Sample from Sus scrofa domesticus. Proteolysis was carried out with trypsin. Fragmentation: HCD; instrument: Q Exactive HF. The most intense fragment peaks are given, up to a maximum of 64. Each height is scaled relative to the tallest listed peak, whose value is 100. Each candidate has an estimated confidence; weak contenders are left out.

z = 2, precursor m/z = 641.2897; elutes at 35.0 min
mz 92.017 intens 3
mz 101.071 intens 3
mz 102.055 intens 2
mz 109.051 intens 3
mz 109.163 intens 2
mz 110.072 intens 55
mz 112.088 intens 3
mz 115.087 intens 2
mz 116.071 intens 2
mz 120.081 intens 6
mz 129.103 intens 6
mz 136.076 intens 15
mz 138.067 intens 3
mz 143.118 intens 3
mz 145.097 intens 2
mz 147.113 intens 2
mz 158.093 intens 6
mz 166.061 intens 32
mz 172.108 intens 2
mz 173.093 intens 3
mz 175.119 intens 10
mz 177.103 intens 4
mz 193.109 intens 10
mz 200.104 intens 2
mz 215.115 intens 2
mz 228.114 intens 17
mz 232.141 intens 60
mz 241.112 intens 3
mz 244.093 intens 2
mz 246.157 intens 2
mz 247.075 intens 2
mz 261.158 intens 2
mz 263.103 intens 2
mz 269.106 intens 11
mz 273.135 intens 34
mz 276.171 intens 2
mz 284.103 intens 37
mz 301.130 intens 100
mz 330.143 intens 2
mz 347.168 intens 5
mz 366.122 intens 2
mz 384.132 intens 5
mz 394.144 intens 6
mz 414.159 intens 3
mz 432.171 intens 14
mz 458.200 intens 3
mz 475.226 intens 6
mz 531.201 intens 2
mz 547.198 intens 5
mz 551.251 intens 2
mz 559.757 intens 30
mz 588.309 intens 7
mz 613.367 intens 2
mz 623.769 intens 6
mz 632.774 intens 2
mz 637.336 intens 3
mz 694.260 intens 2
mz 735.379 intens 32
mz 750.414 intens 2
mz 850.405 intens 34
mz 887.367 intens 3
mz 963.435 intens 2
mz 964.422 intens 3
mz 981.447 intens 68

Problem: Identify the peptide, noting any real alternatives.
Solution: YHMDFLQDGR
Confidence: 0.99

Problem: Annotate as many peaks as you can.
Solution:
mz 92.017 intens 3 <unassigned>
mz 101.071 intens 3 <imm Q>
mz 102.055 intens 2 <unassigned>
mz 109.051 intens 3 <unassigned>
mz 109.163 intens 2 <unassigned>
mz 110.072 intens 55 <imm H>
mz 112.088 intens 3 <imm R-NH3>
mz 115.087 intens 2 <unassigned>
mz 116.071 intens 2 <unassigned>
mz 120.081 intens 6 <imm F>
mz 129.103 intens 6 <unassigned>
mz 136.076 intens 15 <imm Y>
mz 138.067 intens 3 <unassigned>
mz 143.118 intens 3 <unassigned>
mz 145.097 intens 2 <unassigned>
mz 147.113 intens 2 <unassigned>
mz 158.093 intens 6 <y1-NH3>
mz 166.061 intens 32 <unassigned>
mz 172.108 intens 2 <unassigned>
mz 173.093 intens 3 <unassigned>
mz 175.119 intens 10 <y1>
mz 177.103 intens 4 <unassigned>
mz 193.109 intens 10 <unassigned>
mz 200.104 intens 2 <unassigned>
mz 215.115 intens 2 <y2-NH3>
mz 228.114 intens 17 <unassigned>
mz 232.141 intens 60 <y2>
mz 241.112 intens 3 <int HM-CO>
mz 244.093 intens 2 <int QD>
mz 246.157 intens 2 <unassigned>
mz 247.075 intens 2 <int MD>
mz 261.158 intens 2 <int FL>
mz 263.103 intens 2 <int DF>
mz 269.106 intens 11 <int HM>
mz 273.135 intens 34 <a2>
mz 276.171 intens 2 <unassigned>
mz 284.103 intens 37 <unassigned>
mz 301.130 intens 100 <b2>
mz 330.143 intens 2 <y3-NH3>
mz 347.168 intens 5 <y3>
mz 366.122 intens 2 <unassigned>
mz 384.132 intens 5 <int HMD>
mz 394.144 intens 6 <int MDF>
mz 414.159 intens 3 <b3-H2O>
mz 432.171 intens 14 <b3>
mz 458.200 intens 3 <y4-NH3>
mz 475.226 intens 6 <y4>
mz 531.201 intens 2 <int HMDF>
mz 547.198 intens 5 <b4>
mz 551.251 intens 2 <unassigned>
mz 559.757 intens 30 <y9^2>
mz 588.309 intens 7 <y5>
mz 613.367 intens 2 <unassigned>
mz 623.769 intens 6 <unassigned>
mz 632.774 intens 2 <parent-NH3^2>
mz 637.336 intens 3 <unassigned>
mz 694.260 intens 2 <b5>
mz 735.379 intens 32 <y6>
mz 750.414 intens 2 <unassigned>
mz 850.405 intens 34 <y7>
mz 887.367 intens 3 <unassigned>
mz 963.435 intens 2 <y8-H2O>
mz 964.422 intens 3 <y8-NH3>
mz 981.447 intens 68 <y8>